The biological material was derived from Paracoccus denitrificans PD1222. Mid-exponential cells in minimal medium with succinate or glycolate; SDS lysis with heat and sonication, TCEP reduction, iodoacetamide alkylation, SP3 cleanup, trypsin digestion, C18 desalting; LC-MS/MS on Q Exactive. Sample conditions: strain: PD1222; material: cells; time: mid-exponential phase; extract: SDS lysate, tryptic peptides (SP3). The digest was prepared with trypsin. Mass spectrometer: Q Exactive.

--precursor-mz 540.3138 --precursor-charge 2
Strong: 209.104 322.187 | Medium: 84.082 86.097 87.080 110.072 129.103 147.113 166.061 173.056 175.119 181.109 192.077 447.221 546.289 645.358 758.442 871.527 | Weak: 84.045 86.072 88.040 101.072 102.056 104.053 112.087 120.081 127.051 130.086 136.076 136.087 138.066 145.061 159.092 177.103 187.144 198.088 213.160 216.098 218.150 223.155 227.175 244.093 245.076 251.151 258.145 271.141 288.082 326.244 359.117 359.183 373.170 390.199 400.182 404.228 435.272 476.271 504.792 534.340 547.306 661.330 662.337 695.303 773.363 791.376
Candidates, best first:
1) AHIIVVGNEK - near certain, 99%
Calculated monoisotopic mass: 1078.6135 Da
Intensity explained: 66%
Bond coverage: 8 of 9
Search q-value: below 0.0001
Observed mass: 1078.613 Da
Residues the ladder does not order: N8-E9
Ion assignments: [(84.045, "Imm-E-H2O"), (84.082, "Imm-K-NH3"), (86.097, "Imm-L/I"), (102.056, "Imm-E"), (110.072, "Imm-H"), (129.103, "y1-H2O+"), (130.086, "y1-NH3+"), (147.113, "y1+"), (181.109, "a2+"), (209.104, "b2+"), (213.160, "int. IV"), (216.098, "int. NE-CO"), (223.155, "int. HI-CO"), (227.175, "int. II"), (244.093, "int. NE"), (251.151, "int. HI"), (258.145, "y2-H2O+"), (271.141, "int. VGN"), (322.187, "b3+"), (326.244, "int. IIV"), (373.170, "y3-NH3+"), (390.199, "y3+"), (400.182, "int. VGNE"), (435.272, "b4+"), (447.221, "y4+"), (504.792, "y9++"), (534.340, "b5+"), (546.289, "y5+"), (645.358, "y6+"), (758.442, "y7+"), (871.527, "y8+")]